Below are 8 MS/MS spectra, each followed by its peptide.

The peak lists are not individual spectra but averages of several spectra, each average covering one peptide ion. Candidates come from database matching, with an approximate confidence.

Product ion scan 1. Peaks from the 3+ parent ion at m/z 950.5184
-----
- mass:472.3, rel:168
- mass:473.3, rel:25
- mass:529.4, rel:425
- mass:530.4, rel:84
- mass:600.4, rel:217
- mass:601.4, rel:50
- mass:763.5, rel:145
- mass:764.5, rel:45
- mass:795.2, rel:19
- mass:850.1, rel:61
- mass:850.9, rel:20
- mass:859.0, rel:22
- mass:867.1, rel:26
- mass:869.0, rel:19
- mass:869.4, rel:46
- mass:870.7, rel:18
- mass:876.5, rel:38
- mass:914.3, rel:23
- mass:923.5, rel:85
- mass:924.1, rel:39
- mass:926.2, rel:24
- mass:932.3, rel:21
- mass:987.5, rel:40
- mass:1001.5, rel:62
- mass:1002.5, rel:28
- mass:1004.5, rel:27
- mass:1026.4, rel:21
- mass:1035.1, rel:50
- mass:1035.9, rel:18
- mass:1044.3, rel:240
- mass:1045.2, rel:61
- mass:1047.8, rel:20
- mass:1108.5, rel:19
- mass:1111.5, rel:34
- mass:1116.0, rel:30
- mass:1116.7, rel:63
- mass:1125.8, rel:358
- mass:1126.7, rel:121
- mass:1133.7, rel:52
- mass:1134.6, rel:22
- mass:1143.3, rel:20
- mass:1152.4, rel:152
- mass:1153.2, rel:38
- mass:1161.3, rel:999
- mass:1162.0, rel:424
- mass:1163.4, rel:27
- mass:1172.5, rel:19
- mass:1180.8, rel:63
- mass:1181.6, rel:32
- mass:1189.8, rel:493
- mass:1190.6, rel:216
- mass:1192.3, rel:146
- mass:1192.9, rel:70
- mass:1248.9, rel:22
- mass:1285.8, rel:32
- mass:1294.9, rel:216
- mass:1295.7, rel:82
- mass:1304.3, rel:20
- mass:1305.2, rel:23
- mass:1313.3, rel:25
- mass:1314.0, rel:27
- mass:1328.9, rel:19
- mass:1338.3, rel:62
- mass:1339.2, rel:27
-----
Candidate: HEVVPSLLQTLLEGSIEQLYAGPISR (very likely, 90%)
Modified residues: none
Molecular formula: C128H209N33O40
Calculated monoisotopic mass: 2848.5335 Da
Explained peaks: y(4) 472.3, y(5) 529.4, y(6) 600.4, y(7) 763.5, y(8) 876.5, y(10) 1133.7, b(16)^2 859.0, b(17)^2 923.5, b(19)^2 1044.3, b(20)^2 1125.8, b(21)^2 1161.3, b(22)^2 1189.8, b(24)^2 1294.9, b(25)^2 1338.3, b(16)-H2O^2 850.1, b(21)-H2O^2 1152.4, y(4) M+1 473.3, y(5) M+1 530.4, y(6) M+1 601.4, y(7) M+1 764.5, y(10) M+1 1134.6

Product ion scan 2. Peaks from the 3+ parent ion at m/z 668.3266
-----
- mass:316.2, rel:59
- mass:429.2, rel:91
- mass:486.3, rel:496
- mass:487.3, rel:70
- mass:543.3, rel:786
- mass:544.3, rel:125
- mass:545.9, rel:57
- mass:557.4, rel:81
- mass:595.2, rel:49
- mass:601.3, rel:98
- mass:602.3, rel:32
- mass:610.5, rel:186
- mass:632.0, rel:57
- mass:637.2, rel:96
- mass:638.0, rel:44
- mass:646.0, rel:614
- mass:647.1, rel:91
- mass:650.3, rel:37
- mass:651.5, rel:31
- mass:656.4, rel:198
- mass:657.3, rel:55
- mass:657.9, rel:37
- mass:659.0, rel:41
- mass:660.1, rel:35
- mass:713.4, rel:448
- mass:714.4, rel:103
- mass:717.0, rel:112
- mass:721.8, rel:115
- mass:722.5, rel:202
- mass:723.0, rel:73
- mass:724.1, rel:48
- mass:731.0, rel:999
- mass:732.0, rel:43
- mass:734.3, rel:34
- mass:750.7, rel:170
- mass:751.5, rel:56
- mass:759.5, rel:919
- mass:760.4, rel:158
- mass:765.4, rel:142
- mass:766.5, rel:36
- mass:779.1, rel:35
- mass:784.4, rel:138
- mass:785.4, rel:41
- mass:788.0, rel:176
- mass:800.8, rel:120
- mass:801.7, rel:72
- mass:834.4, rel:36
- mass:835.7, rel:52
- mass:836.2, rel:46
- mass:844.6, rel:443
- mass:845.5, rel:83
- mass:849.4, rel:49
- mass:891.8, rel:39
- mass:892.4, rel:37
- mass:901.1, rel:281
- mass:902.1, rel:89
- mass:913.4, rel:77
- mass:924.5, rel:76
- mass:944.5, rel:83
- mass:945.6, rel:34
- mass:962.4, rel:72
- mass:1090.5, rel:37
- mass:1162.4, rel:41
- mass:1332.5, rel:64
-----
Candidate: KSQNVYELQEAGIGGIC[+57.0215]H (near certain, 99%)
Modified residues: carbamidomethylation on C17
Molecular formula: C85H135N25O29S
Calculated monoisotopic mass: 2001.9578 Da
Organism: Gallus gallus
Explained peaks: y(2) 316.2, y(3) 429.2, y(4) 486.3, y(5) 543.3, y(6) 656.4, y(7) 713.4, y(8) 784.4, y(9) 913.4, b(5) 557.4, b(7) 849.4, b(8) 962.4, b(9) 1090.5, b(9)^2 545.9, b(10)^2 610.5, b(11)^2 646.0, b(13)^2 731.0, b(14)^2 759.5, b(15)^2 788.0, b(16)^2 844.6, b(17)^2 924.5, b(8)-H2O 944.5, b(10)-H2O^2 601.3, b(14)-H2O^2 750.7, y(4) M+1 487.3, y(5) M+1 544.3, y(6) M+1 657.3, y(7) M+1 714.4, y(8) M+1 785.4

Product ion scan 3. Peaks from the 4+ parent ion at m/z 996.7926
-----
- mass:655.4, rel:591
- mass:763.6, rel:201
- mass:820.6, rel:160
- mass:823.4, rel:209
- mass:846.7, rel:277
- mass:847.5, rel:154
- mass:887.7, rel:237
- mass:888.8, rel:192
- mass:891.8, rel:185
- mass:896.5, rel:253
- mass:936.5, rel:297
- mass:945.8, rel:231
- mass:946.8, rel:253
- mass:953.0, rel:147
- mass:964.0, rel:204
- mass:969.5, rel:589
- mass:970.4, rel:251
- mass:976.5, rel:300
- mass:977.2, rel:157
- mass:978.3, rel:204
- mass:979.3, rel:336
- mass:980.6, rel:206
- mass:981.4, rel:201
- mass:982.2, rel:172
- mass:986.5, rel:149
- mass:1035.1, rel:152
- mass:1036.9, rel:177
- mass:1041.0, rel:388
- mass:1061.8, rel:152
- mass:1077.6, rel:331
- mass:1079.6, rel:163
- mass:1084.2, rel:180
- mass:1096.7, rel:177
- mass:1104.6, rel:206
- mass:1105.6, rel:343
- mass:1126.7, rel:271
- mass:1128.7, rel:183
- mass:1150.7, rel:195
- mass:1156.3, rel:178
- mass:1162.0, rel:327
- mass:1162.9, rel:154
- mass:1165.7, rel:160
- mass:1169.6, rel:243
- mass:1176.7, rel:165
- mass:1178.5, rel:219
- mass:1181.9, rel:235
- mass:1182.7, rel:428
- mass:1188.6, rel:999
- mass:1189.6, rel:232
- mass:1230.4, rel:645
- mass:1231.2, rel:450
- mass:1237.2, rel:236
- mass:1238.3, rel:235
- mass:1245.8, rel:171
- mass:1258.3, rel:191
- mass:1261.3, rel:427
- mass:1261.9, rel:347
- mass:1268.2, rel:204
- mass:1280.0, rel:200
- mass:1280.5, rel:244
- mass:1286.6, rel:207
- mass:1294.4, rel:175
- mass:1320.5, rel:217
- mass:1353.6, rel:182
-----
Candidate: GRNVLDQIKEMLKHLQEKIRQTFVTLQEADFAGK (very likely, 90%)
Modified residues: none
Molecular formula: C176H291N51O52S
Calculated monoisotopic mass: 3983.1415 Da
Organism: Gallus gallus
Explained peaks: y(9) 978.3, y(10) 1079.6, y(11) 1178.5, y(17)^2 976.5, y(18)^2 1041.0, y(20)^2 1162.0, y(21)^2 1230.4, y(22)^2 1294.4, b(6) 655.4, b(8) 896.5, b(13)^2 763.6, b(24)^3 969.5, b(30)^3 1188.6, b(32)^3 1261.3

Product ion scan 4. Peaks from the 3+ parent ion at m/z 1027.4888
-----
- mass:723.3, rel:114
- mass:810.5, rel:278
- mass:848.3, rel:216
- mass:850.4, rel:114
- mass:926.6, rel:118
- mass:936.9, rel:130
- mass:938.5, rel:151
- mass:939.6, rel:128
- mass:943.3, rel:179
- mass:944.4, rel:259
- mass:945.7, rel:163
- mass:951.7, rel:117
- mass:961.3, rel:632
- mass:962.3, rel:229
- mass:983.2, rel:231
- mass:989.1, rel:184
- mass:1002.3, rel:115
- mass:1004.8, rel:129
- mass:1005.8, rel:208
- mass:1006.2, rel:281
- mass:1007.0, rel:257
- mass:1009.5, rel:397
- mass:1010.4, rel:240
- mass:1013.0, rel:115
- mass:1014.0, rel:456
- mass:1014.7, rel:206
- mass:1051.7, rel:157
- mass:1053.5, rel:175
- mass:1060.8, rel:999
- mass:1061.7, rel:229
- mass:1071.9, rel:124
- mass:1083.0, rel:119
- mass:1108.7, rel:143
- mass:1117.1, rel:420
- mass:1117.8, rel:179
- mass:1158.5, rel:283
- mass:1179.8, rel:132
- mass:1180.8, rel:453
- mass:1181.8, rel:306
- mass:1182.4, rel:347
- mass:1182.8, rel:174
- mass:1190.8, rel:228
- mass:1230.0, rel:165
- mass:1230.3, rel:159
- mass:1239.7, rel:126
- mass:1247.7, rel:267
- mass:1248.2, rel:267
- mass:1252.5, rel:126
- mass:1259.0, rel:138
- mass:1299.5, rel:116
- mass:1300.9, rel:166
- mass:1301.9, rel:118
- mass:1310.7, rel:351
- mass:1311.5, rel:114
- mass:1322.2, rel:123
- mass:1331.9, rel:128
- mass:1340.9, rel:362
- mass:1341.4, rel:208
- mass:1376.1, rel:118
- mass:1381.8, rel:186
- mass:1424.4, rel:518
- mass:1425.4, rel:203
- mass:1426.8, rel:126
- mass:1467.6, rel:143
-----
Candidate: DITAWNFLPEIASQIAQEDQSTC[+57.0215]EVSK (near certain, 99%)
Modified residues: carbamidomethylation on C23
Molecular formula: C133H206N34O48S
Calculated monoisotopic mass: 3079.4444 Da
Organism: Gallus gallus
Explained peaks: y(6) 723.3, y(9) 1053.5, y(10) 1182.4, y(19)^2 1060.8, y(20)^2 1117.1, y(21)^2 1190.8, y(22)^2 1247.7, y(23)^2 1340.9, y(24)^2 1376.1, y(25)^2 1426.8, b(7) 848.3, b(8) 961.3, b(15)^2 850.4, b(18)^2 1014.7, b(19)^2 1071.9, b(21)^2 1179.8, b(22)^2 1230.0, b(25)^2 1424.4, b(26)^2 1467.6, b(8)-H2O 943.3, b(8)-NH3 944.4, y(8) or y(17)-H2O^2 938.5, b(8) M+1 962.3

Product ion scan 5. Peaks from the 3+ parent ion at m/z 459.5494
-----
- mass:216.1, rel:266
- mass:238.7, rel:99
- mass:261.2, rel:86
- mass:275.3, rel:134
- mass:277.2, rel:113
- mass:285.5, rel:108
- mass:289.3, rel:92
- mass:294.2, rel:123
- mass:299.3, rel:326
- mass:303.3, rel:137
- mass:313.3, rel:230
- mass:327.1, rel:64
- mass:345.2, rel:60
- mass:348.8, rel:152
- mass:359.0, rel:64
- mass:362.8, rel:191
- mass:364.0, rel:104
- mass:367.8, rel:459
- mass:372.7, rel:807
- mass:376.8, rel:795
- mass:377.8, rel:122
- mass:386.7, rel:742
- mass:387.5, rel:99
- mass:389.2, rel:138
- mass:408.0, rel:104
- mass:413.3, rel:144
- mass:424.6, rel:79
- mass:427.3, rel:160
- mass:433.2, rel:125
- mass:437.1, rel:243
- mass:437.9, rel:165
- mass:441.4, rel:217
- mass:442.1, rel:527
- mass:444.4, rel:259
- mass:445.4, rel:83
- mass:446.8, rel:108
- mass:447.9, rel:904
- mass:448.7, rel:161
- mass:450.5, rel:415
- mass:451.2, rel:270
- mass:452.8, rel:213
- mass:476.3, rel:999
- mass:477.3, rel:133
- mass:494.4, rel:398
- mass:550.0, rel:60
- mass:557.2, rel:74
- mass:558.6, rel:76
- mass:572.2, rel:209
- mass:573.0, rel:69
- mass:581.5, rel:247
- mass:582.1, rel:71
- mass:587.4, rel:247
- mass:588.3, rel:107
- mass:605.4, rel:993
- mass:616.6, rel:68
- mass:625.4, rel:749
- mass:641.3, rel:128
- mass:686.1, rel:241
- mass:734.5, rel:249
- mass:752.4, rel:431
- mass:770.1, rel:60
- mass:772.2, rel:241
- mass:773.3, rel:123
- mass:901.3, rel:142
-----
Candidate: SKFMMFESQNK (near certain, 99%)
Modified residues: none
Molecular formula: C60H93N15O18S2
Calculated monoisotopic mass: 1375.6264 Da
Organism: Gallus gallus
Explained peaks: y(2) 261.2, y(3) 389.2, y(4) 476.3, y(5) 605.4, y(5)^2 303.3, y(6) 752.4, y(6)^2 376.8, y(7)^2 442.1, y(9)^2 581.5, b(2) 216.1, b(4) 494.4, b(5) 625.4, b(5)^2 313.3, b(6) 772.2, b(6)^2 386.7, b(7) 901.3, b(7)^2 451.2, b(9)^2 558.6, b(3)-H2O 345.2, b(9)-H2O^2 550.0, y(4) M+1 477.3, b(6) M+1 773.3

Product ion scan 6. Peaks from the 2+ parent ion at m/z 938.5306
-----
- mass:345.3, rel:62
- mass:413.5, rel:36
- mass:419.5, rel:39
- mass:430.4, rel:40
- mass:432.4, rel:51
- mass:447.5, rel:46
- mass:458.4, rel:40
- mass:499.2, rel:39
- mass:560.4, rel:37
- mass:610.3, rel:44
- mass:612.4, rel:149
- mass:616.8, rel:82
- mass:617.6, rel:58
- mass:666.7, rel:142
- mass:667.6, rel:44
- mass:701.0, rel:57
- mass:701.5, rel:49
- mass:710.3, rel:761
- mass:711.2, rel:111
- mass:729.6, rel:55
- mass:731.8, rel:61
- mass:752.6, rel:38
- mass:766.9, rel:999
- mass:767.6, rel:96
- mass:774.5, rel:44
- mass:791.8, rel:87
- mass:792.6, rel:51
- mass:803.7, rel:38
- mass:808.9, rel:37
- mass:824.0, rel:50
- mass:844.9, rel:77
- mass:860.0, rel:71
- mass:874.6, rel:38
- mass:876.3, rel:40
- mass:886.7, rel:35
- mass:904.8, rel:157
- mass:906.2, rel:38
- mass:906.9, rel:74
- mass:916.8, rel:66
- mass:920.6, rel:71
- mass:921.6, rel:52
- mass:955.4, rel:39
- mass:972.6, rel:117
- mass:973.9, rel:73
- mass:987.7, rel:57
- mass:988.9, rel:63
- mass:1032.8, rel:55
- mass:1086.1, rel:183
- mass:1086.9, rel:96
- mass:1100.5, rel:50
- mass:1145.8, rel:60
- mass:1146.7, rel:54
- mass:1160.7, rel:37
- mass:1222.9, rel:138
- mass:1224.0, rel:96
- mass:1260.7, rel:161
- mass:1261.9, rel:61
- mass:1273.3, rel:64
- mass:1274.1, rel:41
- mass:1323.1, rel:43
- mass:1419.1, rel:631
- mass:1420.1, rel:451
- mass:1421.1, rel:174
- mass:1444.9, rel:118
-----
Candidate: SAADIPVHIQIDAITALK (near certain, 99%)
Modified residues: none
Molecular formula: C84H142N22O26
Calculated monoisotopic mass: 1875.0466 Da
Organism: Gallus gallus
Explained peaks: y(4) 432.4, y(6) 616.8, y(7) 731.8, y(8) 844.9, y(9) 972.6, y(10) 1086.1, y(11) 1222.9, y(13) 1419.1, y(13)^2 710.3, y(14)^2 766.9, b(4) 345.3, b(5) 458.4, b(8) 791.8, b(9) 904.8, b(10) 1032.8, b(11) 1145.8, b(12) 1260.7, b(13)^2 666.7, b(14) 1444.9, b(9)-H2O 886.7, a(5) 430.4, y(10) M+1 1086.9, b(11) M+1 1146.7, y(11) M+1 1224.0, y(13) M+1 1420.1

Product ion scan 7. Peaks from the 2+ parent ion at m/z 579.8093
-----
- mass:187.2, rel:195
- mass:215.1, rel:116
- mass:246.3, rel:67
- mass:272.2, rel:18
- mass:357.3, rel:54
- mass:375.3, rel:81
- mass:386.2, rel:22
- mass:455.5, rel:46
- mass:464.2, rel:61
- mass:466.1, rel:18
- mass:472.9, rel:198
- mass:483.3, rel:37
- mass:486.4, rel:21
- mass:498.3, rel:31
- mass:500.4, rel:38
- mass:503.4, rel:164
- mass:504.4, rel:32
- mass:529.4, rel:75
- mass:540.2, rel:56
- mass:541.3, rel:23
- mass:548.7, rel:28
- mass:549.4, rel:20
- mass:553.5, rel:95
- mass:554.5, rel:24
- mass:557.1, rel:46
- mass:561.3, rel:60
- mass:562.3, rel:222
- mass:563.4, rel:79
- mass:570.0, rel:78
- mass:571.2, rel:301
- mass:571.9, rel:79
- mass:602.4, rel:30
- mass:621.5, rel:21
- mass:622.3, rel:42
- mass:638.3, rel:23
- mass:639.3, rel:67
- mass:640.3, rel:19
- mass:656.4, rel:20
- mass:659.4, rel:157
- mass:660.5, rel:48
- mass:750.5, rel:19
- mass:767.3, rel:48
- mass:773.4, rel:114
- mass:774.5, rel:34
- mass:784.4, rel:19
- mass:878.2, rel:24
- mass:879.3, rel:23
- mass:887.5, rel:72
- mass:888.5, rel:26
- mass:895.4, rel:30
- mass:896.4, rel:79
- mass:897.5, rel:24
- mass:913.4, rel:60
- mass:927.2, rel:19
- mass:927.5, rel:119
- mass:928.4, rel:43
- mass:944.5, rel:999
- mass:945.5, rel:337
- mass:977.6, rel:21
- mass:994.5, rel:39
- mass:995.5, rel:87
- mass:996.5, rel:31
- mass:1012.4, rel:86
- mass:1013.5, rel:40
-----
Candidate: TLGNNGVQEVK (near certain, 99%)
Modified residues: none
Molecular formula: C48H83N15O18
Calculated monoisotopic mass: 1157.6041 Da
Explained peaks: y(2) 246.3, y(3) 375.3, y(4) 503.4, y(5) 602.4, y(6) 659.4, y(7) 773.4, y(8) 887.5, y(9) 944.5, y(9)^2 472.9, b(2) 215.1, b(3) 272.2, b(4) 386.2, b(5) 500.4, b(7) 656.4, b(8) 784.4, b(9) 913.4, b(10) 1012.4, y(3)-H2O 357.3, y(9)-NH3 927.5, b(5)-NH3 483.3, b(6)-NH3 540.2, b(7)-H2O 638.3, b(7)-NH3 639.3, b(8)-NH3 767.3, b(9)-H2O 895.4, b(9)-NH3 896.4, b(10)-H2O 994.5, b(10)-NH3 995.5, a(2) 187.2, prec-H2O^2 571.2, y(4) M+1 504.4, b(6)-NH3 M+1 541.3, b(7)-NH3 M+1 640.3, y(6) M+1 660.5, y(7) M+1 774.5, y(8) M+1 888.5, b(9)-NH3 M+1 897.5, y(9)-NH3 M+1 928.4, y(9) M+1 945.5, b(10)-NH3 M+1 996.5, b(10) M+1 1013.5

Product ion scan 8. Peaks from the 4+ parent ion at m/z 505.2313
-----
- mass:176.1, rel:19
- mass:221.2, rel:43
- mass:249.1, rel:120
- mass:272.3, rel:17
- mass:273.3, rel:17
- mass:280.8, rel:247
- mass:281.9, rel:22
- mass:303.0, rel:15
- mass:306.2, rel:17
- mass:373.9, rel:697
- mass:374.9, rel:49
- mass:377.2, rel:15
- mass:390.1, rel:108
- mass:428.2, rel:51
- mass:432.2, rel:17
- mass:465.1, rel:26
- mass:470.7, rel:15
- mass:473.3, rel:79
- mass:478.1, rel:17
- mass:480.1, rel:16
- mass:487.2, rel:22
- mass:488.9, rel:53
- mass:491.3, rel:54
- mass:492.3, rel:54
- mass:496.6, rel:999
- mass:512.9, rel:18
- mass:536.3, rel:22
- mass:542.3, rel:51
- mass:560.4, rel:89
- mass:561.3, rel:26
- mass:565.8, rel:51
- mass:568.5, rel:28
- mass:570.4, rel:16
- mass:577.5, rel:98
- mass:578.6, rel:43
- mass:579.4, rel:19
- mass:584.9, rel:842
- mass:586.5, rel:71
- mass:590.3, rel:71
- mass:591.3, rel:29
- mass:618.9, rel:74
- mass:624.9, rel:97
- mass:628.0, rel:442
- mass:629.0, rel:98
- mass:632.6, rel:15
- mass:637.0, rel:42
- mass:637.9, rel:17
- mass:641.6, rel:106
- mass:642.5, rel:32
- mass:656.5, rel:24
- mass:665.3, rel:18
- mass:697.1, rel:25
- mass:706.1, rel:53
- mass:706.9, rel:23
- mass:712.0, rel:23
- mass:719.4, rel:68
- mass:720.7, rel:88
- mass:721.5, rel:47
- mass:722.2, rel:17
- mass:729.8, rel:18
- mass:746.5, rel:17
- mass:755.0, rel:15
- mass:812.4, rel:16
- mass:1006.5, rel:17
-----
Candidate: EHGANVEKEYDGEC[+57.0215]RPK (near certain, 99%)
Modified residues: carbamidomethylation on C14
Molecular formula: C83H128N26O31S
Calculated monoisotopic mass: 2016.8960 Da
Organism: Gallus gallus
Explained peaks: y(4) 560.4, y(4)^2 280.8, y(6)^2 373.9, y(9)^2 577.5, y(10)^2 641.6, y(11)^2 706.1, y(15)^3 584.9, b(11)^2 637.0, b(2)-H2O 249.1, b(5)-H2O 491.3, b(6)-H2O 590.3, b(7)-H2O 719.4, b(11)-H2O^2 628.0, b(13)-H2O^2 720.7, b(16)^3 or y(16)-NH3^3 624.9, y(4) M+1 561.3

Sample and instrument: The sample was sourced from Gallus gallus. Fragmentation type: CID. Expect fragment mass errors of up to 0.5 m/z.